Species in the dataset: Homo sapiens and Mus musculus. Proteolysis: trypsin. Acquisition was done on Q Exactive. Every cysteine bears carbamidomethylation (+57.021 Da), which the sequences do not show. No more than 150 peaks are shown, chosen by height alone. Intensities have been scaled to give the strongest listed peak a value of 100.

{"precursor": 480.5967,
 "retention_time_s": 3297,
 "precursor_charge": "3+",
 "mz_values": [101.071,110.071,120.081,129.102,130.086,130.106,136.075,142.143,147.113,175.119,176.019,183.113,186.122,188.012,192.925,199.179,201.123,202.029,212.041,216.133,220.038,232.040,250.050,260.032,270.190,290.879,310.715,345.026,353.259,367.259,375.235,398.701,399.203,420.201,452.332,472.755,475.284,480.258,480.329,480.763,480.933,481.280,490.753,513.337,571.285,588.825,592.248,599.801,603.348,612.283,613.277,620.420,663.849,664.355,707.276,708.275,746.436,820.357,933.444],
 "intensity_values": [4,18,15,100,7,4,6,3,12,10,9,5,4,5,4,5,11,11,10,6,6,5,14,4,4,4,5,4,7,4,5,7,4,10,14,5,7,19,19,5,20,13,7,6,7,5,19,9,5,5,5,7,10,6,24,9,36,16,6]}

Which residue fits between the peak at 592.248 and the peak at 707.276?
The difference is 115.028, which corresponds to asparagine (N) with deamidation, residue mass 115.027.

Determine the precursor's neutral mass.
It is 1438.768 Da, since (m/z − 1.00728) × 3 gives that value.

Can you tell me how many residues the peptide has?
Residues: 12.

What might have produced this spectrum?
- IKKHLLN(deam)GDNMR | 0.99

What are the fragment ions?
110.071 -> imm H; 175.119 -> y1; 310.715 -> b5^2+; 367.259 -> b6^2+; 420.201 -> y3; 592.248 -> y5; 599.801 -> y10^2+; 620.420 -> b5; 663.849 -> y11^2+; 664.355 -> y11^2+ isotope; 707.276 -> y6; 708.275 -> y6 isotope; 820.357 -> y7; 933.444 -> y8

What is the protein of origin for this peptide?
Presequence protease, mitochondrial (PITRM1, Q5JRX3, Homo sapiens), residues 768 to 779.

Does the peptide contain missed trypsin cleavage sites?
missed=2; after K2 and K3.

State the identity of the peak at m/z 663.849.
That's y11^2+ at m/z 663.849, in other words the last 11 residues (KKHLLNGDNMR), charge 2+.